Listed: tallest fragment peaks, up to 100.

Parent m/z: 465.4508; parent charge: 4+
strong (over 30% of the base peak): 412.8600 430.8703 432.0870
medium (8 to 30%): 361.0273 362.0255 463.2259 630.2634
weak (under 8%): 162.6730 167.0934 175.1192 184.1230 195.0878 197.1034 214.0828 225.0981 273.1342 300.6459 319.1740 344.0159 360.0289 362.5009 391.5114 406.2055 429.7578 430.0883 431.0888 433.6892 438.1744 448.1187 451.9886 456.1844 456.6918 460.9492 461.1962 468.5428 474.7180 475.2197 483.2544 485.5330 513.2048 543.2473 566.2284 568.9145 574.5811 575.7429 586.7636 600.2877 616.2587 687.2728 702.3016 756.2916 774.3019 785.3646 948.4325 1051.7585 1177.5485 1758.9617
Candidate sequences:
  HGSSSGSSSHYGQHGSGSR (0.99)
Theoretical neutral mass: 1857.7739 Da
Error: +0.1 ppm
Matched intensity: 31%
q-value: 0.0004
Species: Homo sapiens
Observed mass: 1857.774 Da
Order taken from the database: G17-S18
Assigned peaks: 167.0934 a2, 175.1192 y1, 195.0878 b2, 300.6459 y6++, 319.1740 y3, 362.5009 y10+++, 391.5114 y11+++, 406.2055 y4, 438.1744 b5-H2O, 456.1844 b5, 460.9492 parent-H2O++++, 461.1962 parent-NH3++++, 463.2259 y5, 468.5428 y14+++, 474.7180 y9++, 513.2048 b6, 543.2473 y10++, 566.2284 b12++, 574.5811 y18+++, 586.7636 y11++, 600.2877 y6, 630.2634 b13++, 687.2728 b8, 702.3016 y14++, 756.2916 b9-H2O, 774.3019 b9, 785.3646 y8, 948.4325 y9

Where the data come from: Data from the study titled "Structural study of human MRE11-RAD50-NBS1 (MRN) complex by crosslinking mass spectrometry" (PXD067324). Material from Homo sapiens was analysed. Crosslinking mass spectrometry of purified recombinant human MRE11-RAD50-NBS1 (MRN) complex bound to DNA in the presence of ATM, to support cryo-EM structural models of DNA end sensing. One crosslinked gel sample was injected twice with two stepped collision energy settings. Protease for the digest: trypsin. The instrument in this experiment was Orbitrap Exploris 480. Multiply charged fragments may be listed at their singly charged m/z, since the data were charge-deconvoluted.